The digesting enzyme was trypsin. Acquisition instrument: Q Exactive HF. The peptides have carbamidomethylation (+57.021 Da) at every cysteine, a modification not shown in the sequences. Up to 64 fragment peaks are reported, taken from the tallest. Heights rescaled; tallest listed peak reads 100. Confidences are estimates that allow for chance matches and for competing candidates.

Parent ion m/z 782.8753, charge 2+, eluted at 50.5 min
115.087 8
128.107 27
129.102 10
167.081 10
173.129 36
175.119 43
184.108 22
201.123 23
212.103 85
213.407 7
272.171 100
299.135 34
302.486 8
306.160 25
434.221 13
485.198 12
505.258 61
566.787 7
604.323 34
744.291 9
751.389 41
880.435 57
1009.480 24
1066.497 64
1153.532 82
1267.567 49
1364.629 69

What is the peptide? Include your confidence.
1) VTPNSGEEFVAQMR | 0.99

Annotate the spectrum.
212.103  internal-PN
1153.532  y10+
1364.629  y12+
1066.497  y9+
505.258  y4+
880.435  y7+
1267.567  y11+
175.119  y1+
751.389  y6+
173.129  a2+
604.323  y5+
299.135  internal-PNS
306.160  y2+
1009.480  y8+
201.123  b2+
184.108  internal-PN-CO
434.221  y3+
485.198  internal-PNSGE

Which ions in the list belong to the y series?
y1, y2, y3, y4, y5, y6, y7, y8, y9, y10, y11 and y12.

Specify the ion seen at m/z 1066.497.
Peak at m/z 1066.497, assigned y9+: the last 9 residues (GEEFVAQMR), charge 1+.